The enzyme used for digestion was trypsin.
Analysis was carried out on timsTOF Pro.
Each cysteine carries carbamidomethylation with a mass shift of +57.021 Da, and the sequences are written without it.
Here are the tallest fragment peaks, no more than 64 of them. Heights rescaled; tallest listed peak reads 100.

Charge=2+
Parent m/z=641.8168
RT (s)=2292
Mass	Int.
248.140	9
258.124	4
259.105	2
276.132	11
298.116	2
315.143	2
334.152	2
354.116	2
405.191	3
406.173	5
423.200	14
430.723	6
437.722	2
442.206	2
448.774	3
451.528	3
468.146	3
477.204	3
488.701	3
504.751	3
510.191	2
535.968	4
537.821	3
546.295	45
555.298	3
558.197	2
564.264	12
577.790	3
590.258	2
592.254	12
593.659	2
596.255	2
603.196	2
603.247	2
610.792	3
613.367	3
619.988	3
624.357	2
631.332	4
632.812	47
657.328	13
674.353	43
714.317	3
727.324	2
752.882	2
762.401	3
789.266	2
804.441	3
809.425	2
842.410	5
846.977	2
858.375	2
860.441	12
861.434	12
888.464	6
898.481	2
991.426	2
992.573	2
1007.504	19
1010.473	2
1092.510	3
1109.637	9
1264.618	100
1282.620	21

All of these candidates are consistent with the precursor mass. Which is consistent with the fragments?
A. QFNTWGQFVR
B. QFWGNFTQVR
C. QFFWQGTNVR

It's C: QFFWQGTNVR.

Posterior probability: 0.99
Peak assignments:
m/z 248.140: a2
m/z 258.124: b2-H2O
m/z 259.105: b2-NH3
m/z 276.132: b2
m/z 315.143: int(WQ)
m/z 334.152: int(FW)
m/z 405.191: b3-H2O
m/z 406.173: b3-NH3
m/z 423.200: b3
m/z 430.723: y7++
m/z 546.295: y5
m/z 577.790: y9++
m/z 592.254: b4-NH3
m/z 632.812: p-H2O++
m/z 657.328: y6-NH3
m/z 674.353: y6
m/z 860.441: y7
m/z 991.426: b8-H2O
m/z 1007.504: y8
m/z 1282.620: p